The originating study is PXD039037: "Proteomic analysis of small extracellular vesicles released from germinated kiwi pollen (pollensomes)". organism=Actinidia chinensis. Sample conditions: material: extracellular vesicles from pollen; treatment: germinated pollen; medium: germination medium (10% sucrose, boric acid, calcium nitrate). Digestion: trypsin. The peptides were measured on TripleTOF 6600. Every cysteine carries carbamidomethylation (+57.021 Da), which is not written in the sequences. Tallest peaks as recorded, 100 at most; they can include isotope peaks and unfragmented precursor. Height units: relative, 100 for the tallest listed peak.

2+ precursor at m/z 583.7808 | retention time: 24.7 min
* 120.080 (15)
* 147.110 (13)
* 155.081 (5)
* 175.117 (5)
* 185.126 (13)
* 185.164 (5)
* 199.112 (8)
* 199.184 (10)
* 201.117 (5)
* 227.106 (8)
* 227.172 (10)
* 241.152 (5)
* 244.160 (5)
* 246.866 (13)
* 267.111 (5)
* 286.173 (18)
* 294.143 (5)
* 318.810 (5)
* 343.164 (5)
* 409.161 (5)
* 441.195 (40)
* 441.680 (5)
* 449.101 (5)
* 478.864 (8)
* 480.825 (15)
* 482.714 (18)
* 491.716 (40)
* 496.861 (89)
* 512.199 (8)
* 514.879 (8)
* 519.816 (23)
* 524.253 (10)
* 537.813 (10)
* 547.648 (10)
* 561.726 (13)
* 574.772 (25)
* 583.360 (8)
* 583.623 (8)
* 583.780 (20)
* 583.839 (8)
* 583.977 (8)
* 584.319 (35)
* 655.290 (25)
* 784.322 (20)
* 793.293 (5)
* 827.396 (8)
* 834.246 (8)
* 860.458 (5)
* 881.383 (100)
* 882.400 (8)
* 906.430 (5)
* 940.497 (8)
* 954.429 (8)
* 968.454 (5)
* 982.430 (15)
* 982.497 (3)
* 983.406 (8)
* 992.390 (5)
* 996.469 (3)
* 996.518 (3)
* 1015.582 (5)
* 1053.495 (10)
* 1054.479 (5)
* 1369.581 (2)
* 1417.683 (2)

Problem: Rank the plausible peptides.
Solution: LATPEMEYGR
Estimated confidence: 99%

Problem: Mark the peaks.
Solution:
175.117	y1
185.126	b2
286.173	b3
441.195	y7++
482.714	y8-H2O++
491.716	y8++
524.253	y4
574.772	p-H2O++
583.780	p++
655.290	y5
784.322	y6
881.383	y7
982.430	y8